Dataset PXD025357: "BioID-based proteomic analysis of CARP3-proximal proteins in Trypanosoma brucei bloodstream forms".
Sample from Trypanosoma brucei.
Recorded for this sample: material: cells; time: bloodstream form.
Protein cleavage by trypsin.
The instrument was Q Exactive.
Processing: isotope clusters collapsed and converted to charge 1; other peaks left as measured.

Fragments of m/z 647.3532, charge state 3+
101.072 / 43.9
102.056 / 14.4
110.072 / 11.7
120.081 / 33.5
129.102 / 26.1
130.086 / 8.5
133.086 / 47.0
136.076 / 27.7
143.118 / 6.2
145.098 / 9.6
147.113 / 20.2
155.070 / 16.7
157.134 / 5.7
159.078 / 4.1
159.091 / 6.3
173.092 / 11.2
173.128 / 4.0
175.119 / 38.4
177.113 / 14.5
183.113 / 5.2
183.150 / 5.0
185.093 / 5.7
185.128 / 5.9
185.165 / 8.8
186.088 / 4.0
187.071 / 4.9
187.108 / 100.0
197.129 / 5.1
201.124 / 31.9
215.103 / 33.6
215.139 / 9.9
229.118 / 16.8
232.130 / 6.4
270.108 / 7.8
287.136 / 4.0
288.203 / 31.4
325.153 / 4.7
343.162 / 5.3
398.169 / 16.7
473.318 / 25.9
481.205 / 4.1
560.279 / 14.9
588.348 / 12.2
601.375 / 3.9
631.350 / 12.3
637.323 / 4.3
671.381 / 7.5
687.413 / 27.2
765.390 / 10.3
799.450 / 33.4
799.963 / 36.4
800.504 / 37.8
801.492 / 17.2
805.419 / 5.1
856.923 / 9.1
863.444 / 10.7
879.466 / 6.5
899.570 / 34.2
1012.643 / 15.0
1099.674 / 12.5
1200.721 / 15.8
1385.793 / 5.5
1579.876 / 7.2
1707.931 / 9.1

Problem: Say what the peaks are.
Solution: y1 +R (175.119), y4 +LGK (473.318), y5 +D (588.348), y6 +V (687.413), y7 +I (800.504), y8 +V (899.570), y9 +L (1012.643), y10 +S (1099.674), y11 +T (1200.721), y13 +GQ (1385.793), y15²⁺ +PD (799.450), b2 +DV (215.103), b3 +Q (343.162), y15-H2O (1579.876), y16-H2O (1707.931), b3-H2O (325.153), a2 (187.108), int SL-CO (173.128), int SL-H2O (183.113), int GQ (186.088), int SL (201.124), int DL (229.118), int PDG (270.108), int GQT (287.136), int QPDG (398.169), immonium Q (101.072)

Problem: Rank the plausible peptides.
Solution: DVQPDGQTSLVIVDLGKR - 0.99